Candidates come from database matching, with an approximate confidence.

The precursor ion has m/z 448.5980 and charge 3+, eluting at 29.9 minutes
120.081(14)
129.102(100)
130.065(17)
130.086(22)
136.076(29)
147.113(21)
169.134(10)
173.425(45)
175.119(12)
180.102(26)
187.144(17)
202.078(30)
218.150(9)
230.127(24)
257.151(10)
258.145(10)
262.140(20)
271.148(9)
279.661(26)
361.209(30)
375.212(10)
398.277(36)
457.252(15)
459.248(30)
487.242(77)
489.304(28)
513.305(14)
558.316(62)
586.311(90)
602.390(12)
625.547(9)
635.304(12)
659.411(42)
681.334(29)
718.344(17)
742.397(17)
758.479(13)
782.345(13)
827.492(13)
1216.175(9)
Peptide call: SRGWVVGIKVDK (99%)
Modified residues: none | Chemical formula: C61H102N18O16 | Calculated mass: 1342.7721 Da | Share of listed intensity explained: 58% | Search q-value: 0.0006 | Species: Salmo salar
Peak annotations: 129.102 y1-H2O; 586.311 b5; 487.242 b4; 558.316 a5; 659.411 y6; 398.277 VGIK internal; 459.248 a4; 361.209 y3; 489.304 y4; 130.086 y1-NH3; 147.113 y1; 262.140 y2; 742.397 b7; 758.479 y7; 602.390 y5

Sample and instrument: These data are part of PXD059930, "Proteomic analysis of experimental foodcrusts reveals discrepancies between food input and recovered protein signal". The proteins were cleaved with trypsin. Acquisition details: instrument Orbitrap Fusion, fragmentation HCD.